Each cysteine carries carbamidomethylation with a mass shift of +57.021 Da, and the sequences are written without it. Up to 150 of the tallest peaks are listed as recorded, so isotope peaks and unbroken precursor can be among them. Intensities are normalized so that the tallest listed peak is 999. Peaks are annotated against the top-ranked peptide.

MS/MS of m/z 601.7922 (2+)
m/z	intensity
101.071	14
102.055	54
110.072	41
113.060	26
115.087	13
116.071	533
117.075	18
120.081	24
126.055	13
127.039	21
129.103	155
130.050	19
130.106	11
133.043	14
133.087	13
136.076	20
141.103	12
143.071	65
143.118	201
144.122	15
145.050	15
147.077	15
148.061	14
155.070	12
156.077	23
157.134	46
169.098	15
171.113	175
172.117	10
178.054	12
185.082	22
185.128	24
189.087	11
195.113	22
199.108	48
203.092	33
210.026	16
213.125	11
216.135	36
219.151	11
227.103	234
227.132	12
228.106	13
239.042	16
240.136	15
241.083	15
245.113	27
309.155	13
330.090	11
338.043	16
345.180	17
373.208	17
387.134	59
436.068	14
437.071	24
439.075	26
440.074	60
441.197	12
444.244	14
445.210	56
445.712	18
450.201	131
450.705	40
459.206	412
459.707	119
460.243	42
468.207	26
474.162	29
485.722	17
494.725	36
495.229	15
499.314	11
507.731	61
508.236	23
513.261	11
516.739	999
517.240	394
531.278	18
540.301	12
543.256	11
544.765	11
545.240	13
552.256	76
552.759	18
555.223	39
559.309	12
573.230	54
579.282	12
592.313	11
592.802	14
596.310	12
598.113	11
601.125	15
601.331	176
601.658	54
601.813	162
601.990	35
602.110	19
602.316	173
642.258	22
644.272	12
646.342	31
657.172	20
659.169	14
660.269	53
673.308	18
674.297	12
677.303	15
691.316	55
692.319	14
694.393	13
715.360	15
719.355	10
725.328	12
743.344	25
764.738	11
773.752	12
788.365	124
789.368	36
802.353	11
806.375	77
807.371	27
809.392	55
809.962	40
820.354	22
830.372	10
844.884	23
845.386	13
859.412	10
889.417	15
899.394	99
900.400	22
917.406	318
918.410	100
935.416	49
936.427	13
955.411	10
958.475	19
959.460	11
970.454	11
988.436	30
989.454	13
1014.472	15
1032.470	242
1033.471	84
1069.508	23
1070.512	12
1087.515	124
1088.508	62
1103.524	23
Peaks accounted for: y9++ 516.739, y1+ 116.071, y8-H2O++ 459.206, y9++ isotope 517.240, y8-H2O+ 917.406, y9+ 1032.470, y2-H2O+ 227.103, a2+ 143.118, b2+ 171.113, b10+ 1087.515, y7-H2O+ 788.365, y8-H2O++ isotope 459.707, y8-H2O+ isotope 918.410, y9+ isotope 1033.471, y7+ 806.375, y10++ 552.256, y9-H2O++ 507.731, PEC internal 387.134, imm. E 102.055, PECSVS internal 660.269, y8+ 935.416, y4+ 460.243, SK internal 216.135, y7-H2O+ isotope 789.368, y6+ 646.342, y2+ 245.113, y8++ 468.207, b7+ 743.344, y10+ 1103.524, b10-H2O+ 1069.508, y9-H2O++ isotope 508.236, b9+ 958.475, y1+ isotope 117.075, y10++ isotope 552.759, y3+ 373.208, SKE internal 345.180, y9-H2O+ 1014.472, AP internal 169.098, a2+ isotope 144.122, VSKE internal 444.244, imm. C(cam) 133.043, y2-H2O+ isotope 228.106, y8+ isotope 936.427, b6+ 644.272, y5+ 559.309, AP-CO internal 141.103, b10-H2O+ isotope 1070.512, b7-H2O+ 725.328, y10-H2O++ 543.256, b8+ 830.372, b2+ isotope 172.117
Likeliest peptide: VAPECSVSKEP
How sure: 0.99
Runners-up: none found
Mods: only the fixed ones | Calculated mass: 1201.5649 Da | Matched intensity: 63% | Bonds covered: 10 of 10 | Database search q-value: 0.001 | Precursor neutral mass: 1201.570 Da | Order taken from the database: none

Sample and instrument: The sample originates from Homo sapiens. Recorded for this sample: genotype: wild type. The peptides were measured without protease digestion. Instrument used: Orbitrap Exploris 480.